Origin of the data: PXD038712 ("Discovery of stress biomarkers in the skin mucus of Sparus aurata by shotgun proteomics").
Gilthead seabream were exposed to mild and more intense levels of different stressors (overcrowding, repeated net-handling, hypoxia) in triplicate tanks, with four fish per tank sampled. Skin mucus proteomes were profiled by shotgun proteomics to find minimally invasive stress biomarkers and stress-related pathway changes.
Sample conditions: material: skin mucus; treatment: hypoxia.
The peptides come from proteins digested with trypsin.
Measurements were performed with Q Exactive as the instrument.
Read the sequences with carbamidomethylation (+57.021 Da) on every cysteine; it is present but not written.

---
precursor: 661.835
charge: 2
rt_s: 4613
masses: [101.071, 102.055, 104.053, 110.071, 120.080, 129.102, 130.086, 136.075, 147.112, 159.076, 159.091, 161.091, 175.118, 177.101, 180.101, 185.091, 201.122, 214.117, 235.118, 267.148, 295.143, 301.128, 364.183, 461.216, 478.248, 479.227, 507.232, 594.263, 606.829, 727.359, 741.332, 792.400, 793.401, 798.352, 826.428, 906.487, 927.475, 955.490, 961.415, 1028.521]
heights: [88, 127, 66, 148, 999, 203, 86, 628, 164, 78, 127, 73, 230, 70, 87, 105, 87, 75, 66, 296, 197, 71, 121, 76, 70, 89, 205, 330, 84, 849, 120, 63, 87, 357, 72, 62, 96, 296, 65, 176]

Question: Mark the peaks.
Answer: y1 +R at 175.118 | y6 at 727.359 | y6 2+ at 364.183 | y7 +V at 826.428 | y8 +T at 927.475 | y9 +T at 1028.521 | b2 +FF at 295.143 | b4-H2O at 479.227 | a2 at 267.148 | int. TV at 201.122 | int. PH at 235.118 | H immonium at 110.071 | F immonium at 120.080

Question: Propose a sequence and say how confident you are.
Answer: FFTTVPHNFGR [99%]